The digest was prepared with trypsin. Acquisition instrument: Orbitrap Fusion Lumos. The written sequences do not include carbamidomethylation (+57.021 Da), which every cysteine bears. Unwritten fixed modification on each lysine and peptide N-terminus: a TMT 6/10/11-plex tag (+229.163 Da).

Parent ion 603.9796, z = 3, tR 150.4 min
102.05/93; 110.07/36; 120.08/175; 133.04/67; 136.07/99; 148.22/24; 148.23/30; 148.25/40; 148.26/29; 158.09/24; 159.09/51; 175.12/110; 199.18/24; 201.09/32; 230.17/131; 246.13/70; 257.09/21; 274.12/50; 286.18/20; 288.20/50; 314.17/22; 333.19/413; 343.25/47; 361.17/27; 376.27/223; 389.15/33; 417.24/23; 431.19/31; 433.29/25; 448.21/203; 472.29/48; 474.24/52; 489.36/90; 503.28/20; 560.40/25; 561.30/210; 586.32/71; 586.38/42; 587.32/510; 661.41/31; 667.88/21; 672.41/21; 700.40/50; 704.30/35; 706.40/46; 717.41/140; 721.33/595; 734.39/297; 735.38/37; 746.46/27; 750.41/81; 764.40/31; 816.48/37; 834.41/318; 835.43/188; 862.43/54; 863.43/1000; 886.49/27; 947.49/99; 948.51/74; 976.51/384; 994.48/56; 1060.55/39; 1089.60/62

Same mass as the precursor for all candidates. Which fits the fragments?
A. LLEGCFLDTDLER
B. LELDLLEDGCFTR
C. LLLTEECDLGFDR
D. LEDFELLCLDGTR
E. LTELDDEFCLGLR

D.

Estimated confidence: high
Marked peaks: 102.05: immonium E, 120.08: immonium F, 133.04: immonium C(cam), 158.09: y1-NH3, 175.12: y1, 230.17: intact tag, 246.13: internal-LC-CO, 274.12: internal-LC, 333.19: y3, 343.25: b1, 361.17: y6²⁺, 389.15: internal-CLD, 431.19: y4-NH3, 448.21: y4, 472.29: b2, 561.30: y5, 587.32: b3, 704.30: y6-NH3, 706.40: a4, 721.33: y6, 734.39: b4, 834.41: y7, 835.43: a5, 863.43: b5, 947.49: y8, 948.51: a6, 976.51: b6, 1089.60: b7